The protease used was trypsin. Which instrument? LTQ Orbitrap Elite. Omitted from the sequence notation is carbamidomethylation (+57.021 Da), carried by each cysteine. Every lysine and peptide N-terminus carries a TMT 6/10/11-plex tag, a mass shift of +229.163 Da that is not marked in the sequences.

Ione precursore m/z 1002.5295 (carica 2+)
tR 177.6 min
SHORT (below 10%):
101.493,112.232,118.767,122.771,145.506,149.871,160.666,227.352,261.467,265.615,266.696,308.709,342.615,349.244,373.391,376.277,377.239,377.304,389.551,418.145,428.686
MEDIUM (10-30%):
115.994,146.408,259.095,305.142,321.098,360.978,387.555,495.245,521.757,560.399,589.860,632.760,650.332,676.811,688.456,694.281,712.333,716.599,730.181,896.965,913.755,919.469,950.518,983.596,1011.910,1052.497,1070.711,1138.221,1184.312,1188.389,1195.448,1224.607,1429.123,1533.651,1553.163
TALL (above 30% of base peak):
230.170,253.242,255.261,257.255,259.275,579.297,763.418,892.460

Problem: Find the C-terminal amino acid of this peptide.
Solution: Lysine [K].

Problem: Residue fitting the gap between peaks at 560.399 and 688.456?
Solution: Delta = 128.057; match: glutamine (Q) (residue mass 128.059).

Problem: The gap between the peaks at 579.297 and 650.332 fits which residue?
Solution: The gap equals 71.035 and corresponds to alanine (A), which has a residue mass of 71.037.

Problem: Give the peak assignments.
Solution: cleaved tag = 230.170, a1 = 349.244, y1 = 376.277, b1 = 377.239, y3 = 560.399, b3 = 579.297, b4 = 650.332, y4 = 688.456, b5 = 763.418, b6 = 892.460, b7 = 1052.497, y8-NH3 = 1224.607

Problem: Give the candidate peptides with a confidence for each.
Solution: FSDALECYTQALK
Estimated confidence: firm, 99%

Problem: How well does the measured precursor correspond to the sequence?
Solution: The m/z calculates to 1002.5293, so the error is +0.2 ppm.

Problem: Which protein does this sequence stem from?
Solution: Small glutamine-rich tetratricopeptide repeat-containing protein alpha (MGAL_10B065949, A0A8B6BW66), residues 110 to 122.

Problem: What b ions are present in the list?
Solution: b1, b3, b4, b5, b6 and b7.

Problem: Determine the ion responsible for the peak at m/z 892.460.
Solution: m/z 892.460 represents b6, namely the first 6 residues (FSDALE), charge 1+.